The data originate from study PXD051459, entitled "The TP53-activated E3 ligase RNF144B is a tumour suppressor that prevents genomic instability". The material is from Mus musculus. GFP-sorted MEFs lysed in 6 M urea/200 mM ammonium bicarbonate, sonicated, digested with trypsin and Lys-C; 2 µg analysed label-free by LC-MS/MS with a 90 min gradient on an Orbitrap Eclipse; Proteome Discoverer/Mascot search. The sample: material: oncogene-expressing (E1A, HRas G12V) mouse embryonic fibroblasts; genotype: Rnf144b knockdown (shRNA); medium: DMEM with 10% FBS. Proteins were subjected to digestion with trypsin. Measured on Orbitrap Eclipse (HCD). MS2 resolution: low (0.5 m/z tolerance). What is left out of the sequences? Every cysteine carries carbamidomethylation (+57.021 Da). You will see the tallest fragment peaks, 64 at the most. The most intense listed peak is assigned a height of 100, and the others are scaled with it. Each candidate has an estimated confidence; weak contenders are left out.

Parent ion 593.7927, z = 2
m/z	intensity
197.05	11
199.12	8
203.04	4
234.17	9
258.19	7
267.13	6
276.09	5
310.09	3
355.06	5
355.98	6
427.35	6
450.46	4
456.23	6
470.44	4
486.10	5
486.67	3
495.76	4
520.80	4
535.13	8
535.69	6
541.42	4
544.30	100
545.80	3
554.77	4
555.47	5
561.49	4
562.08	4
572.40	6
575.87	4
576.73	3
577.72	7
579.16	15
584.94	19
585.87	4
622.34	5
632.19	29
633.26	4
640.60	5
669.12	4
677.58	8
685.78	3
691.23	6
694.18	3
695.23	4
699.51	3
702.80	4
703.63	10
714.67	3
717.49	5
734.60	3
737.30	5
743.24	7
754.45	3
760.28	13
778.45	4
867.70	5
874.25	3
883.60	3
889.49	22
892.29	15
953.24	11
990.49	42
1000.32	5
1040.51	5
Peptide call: VPTEQPCVEK
Probability correct: 0.99
Error: +0.7 ppm
Bonds covered: 7 of 9
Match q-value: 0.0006
Source protein: DNA replication factor Cdt1 (Cdt1, Q8R4E9)
Protein positions: 170-179
Species: Mus musculus
Measured neutral mass: 1185.571 Da
Stretches of unproven order: P6-V8
Fragment annotation: 544.30 y9++; 990.49 y8; 632.19 y5; 889.49 y7; 584.94 p-H2O++; 760.28 y6; 197.05 b2; 258.19 y2-H2O; 427.35 b4; 276.09 y2; 1040.51 b9; 633.26 y5 13C